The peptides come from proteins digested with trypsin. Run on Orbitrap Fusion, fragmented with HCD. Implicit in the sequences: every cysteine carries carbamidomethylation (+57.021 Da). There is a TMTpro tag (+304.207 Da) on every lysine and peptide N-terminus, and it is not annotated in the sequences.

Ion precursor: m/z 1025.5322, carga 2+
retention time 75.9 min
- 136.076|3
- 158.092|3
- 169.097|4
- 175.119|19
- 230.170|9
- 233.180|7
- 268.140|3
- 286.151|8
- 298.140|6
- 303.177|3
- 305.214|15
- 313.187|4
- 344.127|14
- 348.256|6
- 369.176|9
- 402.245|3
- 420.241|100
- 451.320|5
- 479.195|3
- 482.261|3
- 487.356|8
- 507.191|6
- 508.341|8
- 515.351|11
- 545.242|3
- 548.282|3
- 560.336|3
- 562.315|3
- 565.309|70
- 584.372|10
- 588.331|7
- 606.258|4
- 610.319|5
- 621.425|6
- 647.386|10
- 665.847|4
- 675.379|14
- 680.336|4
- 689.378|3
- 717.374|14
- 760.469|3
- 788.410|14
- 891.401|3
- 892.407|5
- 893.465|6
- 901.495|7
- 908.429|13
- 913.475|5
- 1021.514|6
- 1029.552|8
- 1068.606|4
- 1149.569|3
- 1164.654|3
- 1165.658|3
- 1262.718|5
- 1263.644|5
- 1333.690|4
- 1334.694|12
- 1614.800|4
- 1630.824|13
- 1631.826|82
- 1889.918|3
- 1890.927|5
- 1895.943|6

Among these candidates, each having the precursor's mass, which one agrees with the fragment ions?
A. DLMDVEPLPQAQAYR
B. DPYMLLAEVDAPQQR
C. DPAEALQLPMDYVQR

The answer is C. Matching the b and y ions to the spectrum gives 3 for A, 4 for B and 16 for C.

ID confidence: secure, 99%
Peak assignments: 136.076 Imm-Y; 158.092 y1-NH3; 169.097 internal-PA; 175.119 y1; 286.151 y2-NH3; 298.140 internal-PAE; 303.177 y2; 305.214 cleaved tag; 313.187 internal-ALQ; 344.127 internal-PMD; 369.176 internal-PAEA; 402.245 y3; 420.241 b1; 482.261 internal-PAEAL; 507.191 internal-PMDY; 548.282 y4-NH3; 560.336 a3; 565.309 y4; 588.331 b3; 606.258 internal-PMDYV; 610.319 internal-PAEALQ; 680.336 y5; 689.378 a4; 717.374 b4; 788.410 b5; 891.401 y7-NH3; 901.495 b6; 908.429 y7; 1021.514 y8; 1029.552 b7; 1149.569 y9; 1333.690 y11; 1630.824 y14